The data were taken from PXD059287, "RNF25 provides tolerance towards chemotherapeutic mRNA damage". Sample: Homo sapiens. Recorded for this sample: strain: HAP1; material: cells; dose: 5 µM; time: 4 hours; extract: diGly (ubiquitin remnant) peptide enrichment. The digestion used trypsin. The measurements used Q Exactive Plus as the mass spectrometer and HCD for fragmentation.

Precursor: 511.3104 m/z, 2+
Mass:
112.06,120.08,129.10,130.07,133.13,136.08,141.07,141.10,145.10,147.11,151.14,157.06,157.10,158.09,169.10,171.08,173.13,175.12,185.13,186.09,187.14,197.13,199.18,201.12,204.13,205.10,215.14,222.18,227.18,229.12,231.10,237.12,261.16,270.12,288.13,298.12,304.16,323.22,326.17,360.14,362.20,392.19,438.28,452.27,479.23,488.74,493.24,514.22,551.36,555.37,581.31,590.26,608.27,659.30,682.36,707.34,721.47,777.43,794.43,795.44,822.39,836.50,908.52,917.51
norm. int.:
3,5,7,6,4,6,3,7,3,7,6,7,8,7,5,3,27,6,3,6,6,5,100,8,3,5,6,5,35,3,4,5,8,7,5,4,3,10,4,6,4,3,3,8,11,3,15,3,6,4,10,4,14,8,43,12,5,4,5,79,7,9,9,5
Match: LIITEETAK(+4) (99%)
Formula: C45H76[2H]4N10O16
Monoisotopic mass: 1020.6005 Da
Error: +5.6 ppm
Backbone bonds with an ion: 8 of 8
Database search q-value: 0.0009
From protein: Phenylalanine--tRNA ligase beta subunit (FARSB, Q9NSD9)
Neutral mass: 1020.606 Da
Order not fixed by the main ion series: none
Peak assignments: 133.13 = y1-H2O, 151.14 = y1, 187.14 = int IT-CO, 197.13 = int IT-H2O, 199.18 = a2, 215.14 = int IT, 222.18 = y2, 227.18 = b2, 231.10 = int TE, 323.22 = y3, 452.27 = y4, 581.31 = y5, 682.36 = y6, 777.43 = y7-H2O, 795.44 = y7, 908.52 = y8